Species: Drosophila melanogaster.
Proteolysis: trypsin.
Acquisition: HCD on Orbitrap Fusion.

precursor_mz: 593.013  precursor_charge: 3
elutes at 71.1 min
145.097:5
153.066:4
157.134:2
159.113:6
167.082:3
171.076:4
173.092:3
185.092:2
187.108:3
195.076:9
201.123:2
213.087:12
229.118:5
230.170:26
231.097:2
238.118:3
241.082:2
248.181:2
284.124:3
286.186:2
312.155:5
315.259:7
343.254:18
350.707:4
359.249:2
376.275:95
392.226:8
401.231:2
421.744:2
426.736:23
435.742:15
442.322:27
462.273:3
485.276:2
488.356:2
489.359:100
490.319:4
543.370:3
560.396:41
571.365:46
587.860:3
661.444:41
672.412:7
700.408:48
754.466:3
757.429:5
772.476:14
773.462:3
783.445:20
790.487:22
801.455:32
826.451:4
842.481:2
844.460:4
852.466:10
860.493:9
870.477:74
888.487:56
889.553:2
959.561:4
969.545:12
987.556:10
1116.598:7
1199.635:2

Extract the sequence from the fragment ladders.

Converting the precursor at m/z 593.013 (3+) to neutral mass gives 1776.017 Da.

y series, C-terminal end first, starting from the mass of water plus a proton (19.018):
y1 376.275: +357.257 = K(+229.16)
y2 489.359: +113.084 = L/I
y3 560.396: +71.037 = A
y4 661.444: +101.048 = T
y5 790.487: +129.043 = E
y6 889.553: +99.066 = V
Taking the last y ion from MH+ leaves 887.47 = a stretch of undetermined residues

b fragments, read from the N-terminus, starting with one proton (1.007):
b1 343.254: +342.247 = L/I with the terminal +229.16
b2 442.322: +99.068 = V
b3 571.365: +129.043 = E
b4 700.408: +129.043 = E
b5 801.455: +101.047 = T
b6 888.487: +87.032 = S
b7 987.556: +99.069 = V
b8 1116.598: +129.042 = E

The assignment is [+229.1629]-IVEETSVETAIK[+229.1629], and calculation gives its mass as 1776.029 Da. The mass differences alone cannot distinguish L from I.

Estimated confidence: 0.90
Matched peaks: 145.097 int TA-CO, 159.113 int SV-CO, 173.092 int TA, 187.108 int SV, 201.123 int VE-CO, 213.087 int ET-H2O, 229.118 int VE, 230.170 tag ion, 231.097 int ET, 315.259 a1, 343.254 b1, 359.249 y1-NH3, 376.275 y1, 442.322 b2, 489.359 y2, 543.370 a3, 560.396 y3, 571.365 b3, 661.444 y4, 672.412 a4, 700.408 b4, 772.476 y5-H2O, 773.462 y5-NH3, 783.445 b5-H2O, 790.487 y5, 801.455 b5, 860.493 a6, 870.477 b6-H2O, 888.487 b6, 889.553 y6, 959.561 y7-NH3, 969.545 b7-H2O, 987.556 b7, 1116.598 b8, 1199.635 b9-H2O